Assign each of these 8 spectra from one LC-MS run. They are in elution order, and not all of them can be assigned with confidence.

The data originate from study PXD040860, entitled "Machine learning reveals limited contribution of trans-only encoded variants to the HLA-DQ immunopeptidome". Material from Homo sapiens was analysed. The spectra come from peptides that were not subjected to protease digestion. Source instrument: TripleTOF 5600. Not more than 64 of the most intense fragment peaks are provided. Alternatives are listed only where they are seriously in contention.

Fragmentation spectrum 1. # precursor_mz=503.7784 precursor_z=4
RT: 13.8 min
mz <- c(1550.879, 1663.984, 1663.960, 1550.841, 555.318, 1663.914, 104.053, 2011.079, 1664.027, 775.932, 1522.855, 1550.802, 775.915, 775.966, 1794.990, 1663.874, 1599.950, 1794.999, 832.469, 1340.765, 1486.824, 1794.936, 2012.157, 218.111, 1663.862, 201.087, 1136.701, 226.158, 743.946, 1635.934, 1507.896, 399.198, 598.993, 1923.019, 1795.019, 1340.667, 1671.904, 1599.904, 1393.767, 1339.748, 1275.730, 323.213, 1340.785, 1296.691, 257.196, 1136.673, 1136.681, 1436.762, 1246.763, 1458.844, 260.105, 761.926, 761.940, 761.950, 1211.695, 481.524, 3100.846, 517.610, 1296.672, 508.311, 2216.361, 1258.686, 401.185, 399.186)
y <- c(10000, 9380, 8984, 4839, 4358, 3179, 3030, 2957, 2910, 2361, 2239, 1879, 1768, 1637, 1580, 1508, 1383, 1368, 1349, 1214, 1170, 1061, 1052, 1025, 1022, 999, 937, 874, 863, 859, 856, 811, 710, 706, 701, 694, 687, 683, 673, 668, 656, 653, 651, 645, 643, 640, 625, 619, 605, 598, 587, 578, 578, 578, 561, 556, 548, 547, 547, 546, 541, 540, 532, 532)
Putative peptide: PPKPVSKM(ox)RMATPLLMQA
Confidence in the match: low
Competing matches: PPKPVSKMRM(ox)ATPLLMQA - low
Peak labels for the leading candidate: [(104.053, "immonium M"), (201.087, "y2-NH3"), (218.111, "y2"), (323.213, "b3"), (401.185, "int. MATP"), (555.318, "b15(3+)"), (598.993, "b16(3+)"), (775.932, "b14(2+)"), (832.469, "b15(2+)"), (1522.855, "a14"), (1550.841, "b14"), (1635.934, "a15"), (1663.960, "b15"), (1671.904, "y15-H2O"), (1794.990, "b16"), (1923.019, "b17")]

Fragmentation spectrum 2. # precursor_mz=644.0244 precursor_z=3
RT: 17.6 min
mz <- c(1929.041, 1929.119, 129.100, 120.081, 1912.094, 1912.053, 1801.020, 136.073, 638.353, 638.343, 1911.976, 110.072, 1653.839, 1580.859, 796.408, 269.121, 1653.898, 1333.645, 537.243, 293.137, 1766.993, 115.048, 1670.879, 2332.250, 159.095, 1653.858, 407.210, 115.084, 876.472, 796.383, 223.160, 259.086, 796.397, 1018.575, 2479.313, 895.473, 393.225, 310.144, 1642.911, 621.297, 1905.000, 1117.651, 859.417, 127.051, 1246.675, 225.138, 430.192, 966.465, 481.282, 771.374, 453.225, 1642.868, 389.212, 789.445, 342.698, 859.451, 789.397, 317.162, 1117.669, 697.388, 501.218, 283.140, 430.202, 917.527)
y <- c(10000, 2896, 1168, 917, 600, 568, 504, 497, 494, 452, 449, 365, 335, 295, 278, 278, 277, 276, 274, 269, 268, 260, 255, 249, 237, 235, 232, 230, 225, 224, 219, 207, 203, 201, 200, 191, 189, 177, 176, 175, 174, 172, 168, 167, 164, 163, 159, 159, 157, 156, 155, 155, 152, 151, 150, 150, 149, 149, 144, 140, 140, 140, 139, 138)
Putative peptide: ERLREEVTKLRMELQ
Confidence in the match: high
Intensity explained: 13% | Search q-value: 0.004
Peak labels: [(269.121, "b2-NH3"), (342.698, "b5(2+)"), (407.210, "b6(2+)"), (638.343, "precursor-NH3(3+)"), (697.388, "b11-NH3(2+)"), (796.397, "b6-NH3"), (895.473, "b7-NH3"), (917.527, "y7"), (1018.575, "y8"), (1117.651, "y9"), (1246.675, "y10"), (1642.911, "a13"), (1653.858, "b13-NH3"), (1670.879, "b13"), (1766.993, "b14-NH3"), (1801.020, "y14")]

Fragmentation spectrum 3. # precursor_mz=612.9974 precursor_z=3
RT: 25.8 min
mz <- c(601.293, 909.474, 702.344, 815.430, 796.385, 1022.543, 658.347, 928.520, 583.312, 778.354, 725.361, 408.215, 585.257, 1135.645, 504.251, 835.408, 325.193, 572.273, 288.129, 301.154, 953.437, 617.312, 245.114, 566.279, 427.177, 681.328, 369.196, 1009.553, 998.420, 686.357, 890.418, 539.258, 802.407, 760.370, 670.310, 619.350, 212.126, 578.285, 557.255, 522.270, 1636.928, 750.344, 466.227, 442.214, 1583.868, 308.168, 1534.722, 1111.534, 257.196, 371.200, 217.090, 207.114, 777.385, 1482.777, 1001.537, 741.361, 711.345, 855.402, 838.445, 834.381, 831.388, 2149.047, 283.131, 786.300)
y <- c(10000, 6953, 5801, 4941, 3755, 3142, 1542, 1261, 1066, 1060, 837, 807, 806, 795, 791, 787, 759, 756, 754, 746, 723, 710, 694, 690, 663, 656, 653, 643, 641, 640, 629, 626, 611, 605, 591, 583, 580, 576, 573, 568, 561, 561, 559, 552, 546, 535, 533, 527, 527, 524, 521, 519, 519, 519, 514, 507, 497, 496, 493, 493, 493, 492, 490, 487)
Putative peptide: APAPASATEILLTPAREE
Confidence in the match: high
Intensity explained: 55% | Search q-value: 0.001
Peak labels: [(301.154, "y5(2+)"), (408.215, "y7(2+)"), (504.251, "y4"), (601.293, "y5"), (702.344, "y6"), (796.385, "b9"), (815.430, "y7"), (909.474, "b10"), (928.520, "y8"), (1022.543, "b11"), (1135.645, "b12"), (1482.777, "y14-H2O")]

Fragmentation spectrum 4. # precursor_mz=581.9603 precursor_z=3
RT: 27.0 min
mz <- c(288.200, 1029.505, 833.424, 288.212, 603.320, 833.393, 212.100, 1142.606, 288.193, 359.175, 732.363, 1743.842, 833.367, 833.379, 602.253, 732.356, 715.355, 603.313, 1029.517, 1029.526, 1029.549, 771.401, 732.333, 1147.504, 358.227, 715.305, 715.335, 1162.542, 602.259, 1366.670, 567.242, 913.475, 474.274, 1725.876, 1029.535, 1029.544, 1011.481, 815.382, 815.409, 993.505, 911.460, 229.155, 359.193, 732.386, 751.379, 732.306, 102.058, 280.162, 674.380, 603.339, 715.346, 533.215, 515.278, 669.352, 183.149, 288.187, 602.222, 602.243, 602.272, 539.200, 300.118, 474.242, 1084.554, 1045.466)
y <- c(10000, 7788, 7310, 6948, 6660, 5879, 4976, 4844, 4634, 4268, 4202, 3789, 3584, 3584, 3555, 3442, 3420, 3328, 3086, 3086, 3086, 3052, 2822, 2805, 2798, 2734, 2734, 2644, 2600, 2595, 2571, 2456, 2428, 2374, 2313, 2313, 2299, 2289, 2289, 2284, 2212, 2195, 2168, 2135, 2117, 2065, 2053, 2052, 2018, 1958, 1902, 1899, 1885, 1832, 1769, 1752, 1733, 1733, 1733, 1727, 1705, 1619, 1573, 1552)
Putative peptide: GGEPNFLPVTEEADIR
Confidence in the match: very high
Intensity explained: 24% | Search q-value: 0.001
Peak labels: [(288.200, "y2"), (474.274, "y4"), (602.259, "b6"), (603.313, "y5"), (715.335, "y6-NH3"), (715.346, "b7"), (732.356, "y6"), (815.382, "y7-H2O"), (815.409, "y14(2+)"), (833.393, "y7"), (911.460, "b9"), (1029.517, "y9"), (1142.606, "y10")]

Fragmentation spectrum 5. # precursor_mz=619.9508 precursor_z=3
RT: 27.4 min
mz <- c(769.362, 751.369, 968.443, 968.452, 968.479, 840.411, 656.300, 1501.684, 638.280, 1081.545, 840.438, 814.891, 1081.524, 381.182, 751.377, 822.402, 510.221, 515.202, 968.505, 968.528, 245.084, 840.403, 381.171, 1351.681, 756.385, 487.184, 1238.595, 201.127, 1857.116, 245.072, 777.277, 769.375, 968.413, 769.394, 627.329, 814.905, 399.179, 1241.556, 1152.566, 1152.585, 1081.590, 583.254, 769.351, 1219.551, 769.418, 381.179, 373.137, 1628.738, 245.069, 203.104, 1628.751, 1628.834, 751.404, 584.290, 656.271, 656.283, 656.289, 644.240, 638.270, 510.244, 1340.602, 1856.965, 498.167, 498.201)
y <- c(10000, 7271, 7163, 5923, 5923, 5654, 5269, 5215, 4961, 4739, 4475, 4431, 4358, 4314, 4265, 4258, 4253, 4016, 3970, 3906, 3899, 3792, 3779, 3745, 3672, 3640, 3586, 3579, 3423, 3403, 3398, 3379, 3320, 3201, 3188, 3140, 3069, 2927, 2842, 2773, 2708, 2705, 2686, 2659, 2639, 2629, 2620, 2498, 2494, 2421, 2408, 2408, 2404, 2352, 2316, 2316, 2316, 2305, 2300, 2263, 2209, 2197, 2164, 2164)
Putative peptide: EPTAEQLAQIAAENEED
Confidence in the match: high
Intensity explained: 25% | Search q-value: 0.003
Peak labels: [(245.072, "y2-H2O"), (373.137, "int. ENE"), (381.179, "b4-H2O"), (510.221, "b5-H2O"), (638.280, "b6-H2O"), (656.289, "b6"), (751.369, "b7-H2O"), (769.375, "b7"), (777.277, "y7"), (822.402, "b8-H2O"), (840.411, "b8"), (968.479, "b9"), (1081.545, "b10"), (1152.585, "b11")]

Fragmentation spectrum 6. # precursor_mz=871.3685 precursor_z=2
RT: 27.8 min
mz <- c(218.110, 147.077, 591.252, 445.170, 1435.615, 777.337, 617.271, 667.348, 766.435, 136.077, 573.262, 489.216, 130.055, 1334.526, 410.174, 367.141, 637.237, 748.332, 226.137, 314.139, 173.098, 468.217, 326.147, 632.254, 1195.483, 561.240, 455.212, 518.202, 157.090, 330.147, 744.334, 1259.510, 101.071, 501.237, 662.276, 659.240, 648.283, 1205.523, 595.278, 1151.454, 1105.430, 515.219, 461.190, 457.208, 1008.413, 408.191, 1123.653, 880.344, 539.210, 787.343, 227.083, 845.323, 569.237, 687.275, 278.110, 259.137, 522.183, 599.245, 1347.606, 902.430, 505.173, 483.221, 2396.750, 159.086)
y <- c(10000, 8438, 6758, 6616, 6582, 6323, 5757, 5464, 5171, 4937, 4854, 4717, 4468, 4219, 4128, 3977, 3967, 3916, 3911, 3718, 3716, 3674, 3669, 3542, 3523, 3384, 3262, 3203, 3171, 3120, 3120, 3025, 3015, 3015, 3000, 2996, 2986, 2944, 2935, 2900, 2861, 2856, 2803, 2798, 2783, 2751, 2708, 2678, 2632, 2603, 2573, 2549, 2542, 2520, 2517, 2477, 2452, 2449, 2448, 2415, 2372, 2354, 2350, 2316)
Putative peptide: WGPSYWCQNTETAAQ
Confidence in the match: high
Intensity explained: 24% | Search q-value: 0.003
Peak labels: [(101.071, "immonium Q"), (136.077, "immonium Y"), (147.077, "y1"), (218.110, "y2"), (501.237, "y5-H2O"), (591.252, "b5"), (777.337, "b6"), (880.344, "b7"), (1008.413, "b8"), (1105.430, "b9-NH3"), (1334.526, "b11-H2O")]

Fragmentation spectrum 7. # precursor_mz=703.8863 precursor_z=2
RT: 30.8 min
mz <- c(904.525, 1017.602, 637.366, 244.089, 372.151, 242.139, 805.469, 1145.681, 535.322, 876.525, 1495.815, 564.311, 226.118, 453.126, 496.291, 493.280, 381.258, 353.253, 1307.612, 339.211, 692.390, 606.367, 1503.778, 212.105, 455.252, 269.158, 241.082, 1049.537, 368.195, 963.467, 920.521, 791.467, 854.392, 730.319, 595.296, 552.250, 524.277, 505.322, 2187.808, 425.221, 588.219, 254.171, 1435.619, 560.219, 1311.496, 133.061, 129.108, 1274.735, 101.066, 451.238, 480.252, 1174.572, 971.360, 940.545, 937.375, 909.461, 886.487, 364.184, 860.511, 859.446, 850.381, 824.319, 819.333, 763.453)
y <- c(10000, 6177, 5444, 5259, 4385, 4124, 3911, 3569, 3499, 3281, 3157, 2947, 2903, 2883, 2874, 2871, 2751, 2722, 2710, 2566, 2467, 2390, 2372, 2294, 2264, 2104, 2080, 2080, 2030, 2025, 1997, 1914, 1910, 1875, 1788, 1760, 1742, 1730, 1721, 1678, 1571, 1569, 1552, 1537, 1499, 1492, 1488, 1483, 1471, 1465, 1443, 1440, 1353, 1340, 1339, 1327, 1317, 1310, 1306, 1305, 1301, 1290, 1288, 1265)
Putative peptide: IPGIPGAAAGVLQEN
Confidence in the match: very high
Intensity explained: 35% | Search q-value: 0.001
Peak labels: [(133.061, "y1"), (226.118, "int. PGA"), (244.089, "y2-H2O"), (368.195, "int. PGAAA"), (372.151, "y3-H2O"), (381.258, "b4"), (493.280, "int. PGIPGA"), (535.322, "b6"), (606.367, "b7"), (805.469, "b10"), (904.525, "b11"), (1017.602, "b12"), (1145.681, "b13"), (1274.735, "b14")]

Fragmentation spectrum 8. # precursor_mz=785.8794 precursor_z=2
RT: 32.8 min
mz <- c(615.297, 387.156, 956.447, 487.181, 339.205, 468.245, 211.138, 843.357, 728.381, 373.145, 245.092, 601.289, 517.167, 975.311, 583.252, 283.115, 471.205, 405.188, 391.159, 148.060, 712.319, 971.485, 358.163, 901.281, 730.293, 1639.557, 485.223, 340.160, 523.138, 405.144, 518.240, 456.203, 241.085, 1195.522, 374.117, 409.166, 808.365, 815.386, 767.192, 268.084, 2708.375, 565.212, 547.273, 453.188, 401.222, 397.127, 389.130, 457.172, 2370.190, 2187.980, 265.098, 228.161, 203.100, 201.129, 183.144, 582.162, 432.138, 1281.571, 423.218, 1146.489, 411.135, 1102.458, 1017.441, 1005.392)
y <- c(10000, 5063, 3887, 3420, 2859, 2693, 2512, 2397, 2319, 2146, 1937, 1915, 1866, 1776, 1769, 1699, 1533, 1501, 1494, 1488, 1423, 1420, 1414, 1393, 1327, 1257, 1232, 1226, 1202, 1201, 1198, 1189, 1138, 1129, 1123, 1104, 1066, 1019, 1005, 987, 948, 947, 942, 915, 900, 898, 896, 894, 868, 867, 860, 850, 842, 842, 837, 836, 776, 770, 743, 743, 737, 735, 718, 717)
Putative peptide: NEEDIEIIPIQEE
Confidence in the match: high
Intensity explained: 32% | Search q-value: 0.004
Peak labels: [(148.060, "y1"), (374.117, "int. EED"), (387.156, "y3-H2O"), (468.245, "int. PIQE"), (518.240, "y4"), (615.297, "y5"), (728.381, "y6"), (730.293, "b6"), (843.357, "b7"), (956.447, "b8")]